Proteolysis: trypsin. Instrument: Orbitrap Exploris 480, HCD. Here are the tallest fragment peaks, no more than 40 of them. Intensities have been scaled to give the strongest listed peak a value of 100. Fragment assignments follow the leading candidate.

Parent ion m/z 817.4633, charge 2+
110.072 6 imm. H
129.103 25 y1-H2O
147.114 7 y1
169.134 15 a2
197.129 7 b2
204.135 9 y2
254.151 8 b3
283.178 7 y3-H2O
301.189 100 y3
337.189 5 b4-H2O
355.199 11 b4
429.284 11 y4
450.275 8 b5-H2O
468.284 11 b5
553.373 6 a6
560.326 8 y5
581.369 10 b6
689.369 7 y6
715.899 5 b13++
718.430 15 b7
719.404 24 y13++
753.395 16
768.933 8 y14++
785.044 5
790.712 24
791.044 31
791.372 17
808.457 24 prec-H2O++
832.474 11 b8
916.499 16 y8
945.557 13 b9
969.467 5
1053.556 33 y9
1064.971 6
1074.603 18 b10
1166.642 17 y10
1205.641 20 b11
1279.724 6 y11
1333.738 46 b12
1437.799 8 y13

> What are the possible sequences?
PVGTLLHNIEMKPGK
Confidence: 99%

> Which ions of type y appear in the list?
y1, y2, y3, y4, y5, y6, y8, y9, y10, y11, y13 and y14.